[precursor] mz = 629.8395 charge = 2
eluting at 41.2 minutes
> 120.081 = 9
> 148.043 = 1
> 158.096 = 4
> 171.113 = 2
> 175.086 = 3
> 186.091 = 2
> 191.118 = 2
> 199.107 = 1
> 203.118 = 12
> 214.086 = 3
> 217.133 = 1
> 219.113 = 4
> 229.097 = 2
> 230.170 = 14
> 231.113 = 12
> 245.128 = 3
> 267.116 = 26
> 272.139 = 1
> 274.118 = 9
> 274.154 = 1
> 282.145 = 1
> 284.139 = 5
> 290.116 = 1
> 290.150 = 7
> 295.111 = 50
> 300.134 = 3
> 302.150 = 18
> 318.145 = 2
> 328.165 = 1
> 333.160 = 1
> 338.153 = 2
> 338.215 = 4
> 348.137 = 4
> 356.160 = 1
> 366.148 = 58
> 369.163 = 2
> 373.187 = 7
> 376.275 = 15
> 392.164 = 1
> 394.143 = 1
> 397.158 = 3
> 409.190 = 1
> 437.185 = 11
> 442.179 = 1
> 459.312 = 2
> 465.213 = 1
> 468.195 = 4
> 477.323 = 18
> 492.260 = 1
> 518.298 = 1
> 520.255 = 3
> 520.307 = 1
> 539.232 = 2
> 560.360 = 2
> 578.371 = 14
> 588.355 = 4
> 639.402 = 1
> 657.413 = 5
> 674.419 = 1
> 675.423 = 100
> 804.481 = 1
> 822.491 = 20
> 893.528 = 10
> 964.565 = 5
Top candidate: M[Oxidation]FAAFPTTK[TMT6plex] - 0.99
Fragment annotation: 120.081: imm(F), 171.113: int PT-CO, 191.118: int FA-CO, 199.107: int PT, 217.133: int FP-CO, 219.113: int FA, 230.170: intact tag, 231.113: b2-CH4SO+, 245.128: int FP, 267.116: a2+, 290.150: int FAA, 295.111: b2+, 302.150: b3-CH4SO+, 338.153: a3+, 338.215: y4++, 348.137: b3-H2O+, 366.148: b3+, 373.187: b4-CH4SO+, 376.275: y1+, 409.190: a4+, 437.185: b4+, 459.312: y2-H2O+, 477.323: y2+, 520.255: b5-CH4SO+, 560.360: y3-H2O+, 578.371: y3+, 657.413: y4-H2O+, 675.423: y4+, 804.481: y5-H2O+, 822.491: y5+, 893.528: y6+, 964.565: y7+

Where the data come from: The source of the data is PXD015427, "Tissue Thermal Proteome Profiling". organism=Rattus norvegicus. enzyme=trypsin. Which instrument and fragmentation? Q Exactive and HCD.